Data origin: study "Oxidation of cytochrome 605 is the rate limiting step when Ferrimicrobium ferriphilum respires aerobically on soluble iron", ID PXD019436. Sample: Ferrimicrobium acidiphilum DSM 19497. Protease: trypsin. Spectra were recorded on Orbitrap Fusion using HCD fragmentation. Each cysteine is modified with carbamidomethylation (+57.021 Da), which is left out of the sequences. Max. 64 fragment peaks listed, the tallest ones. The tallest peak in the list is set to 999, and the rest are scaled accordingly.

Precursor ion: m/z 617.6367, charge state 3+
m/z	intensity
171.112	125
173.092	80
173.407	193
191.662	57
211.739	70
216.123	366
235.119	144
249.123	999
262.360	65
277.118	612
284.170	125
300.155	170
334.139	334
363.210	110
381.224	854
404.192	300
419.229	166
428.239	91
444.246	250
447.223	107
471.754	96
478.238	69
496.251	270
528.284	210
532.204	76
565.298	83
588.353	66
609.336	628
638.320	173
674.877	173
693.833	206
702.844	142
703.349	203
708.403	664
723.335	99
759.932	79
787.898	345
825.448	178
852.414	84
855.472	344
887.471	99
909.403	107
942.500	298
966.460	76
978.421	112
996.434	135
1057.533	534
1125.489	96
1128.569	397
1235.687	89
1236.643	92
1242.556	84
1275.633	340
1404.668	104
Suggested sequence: FEGIEFADSFVIDPHK
Conf.: confident
Alternative assignments: none in contention
Mods: none
Share of listed intensity explained: 77%
Bond coverage: 14 of 15
Protein's organism: Ferrimicrobium acidiphilum
Order taken from the database: H15-K16
Annotation: y2 284.170 | y3 381.224 | y4 496.251 | y5 609.336 | y6 708.403 | y7 855.472 | y7^2 428.239 | y8 942.500 | y8^2 471.754 | y9 1057.533 | y10 1128.569 | y11 1275.633 | y11^2 638.320 | y12 1404.668 | y12^2 702.844 | y14^2 787.898 | y15^2 852.414 | b2 277.118 | b3 334.139 | b4 447.223 | b6 723.335 | b8 909.403 | b9 996.434 | b11 1242.556 | y4-H2O 478.238 | y7-H2O^2 419.229 | y12-H2O^2 693.833 | b9-H2O 978.421 | b10-H2O 1125.489 | a2 249.123 | internal GI 171.112 | internal PH 235.119 | internal EGI 300.155 | y12^2+i 703.349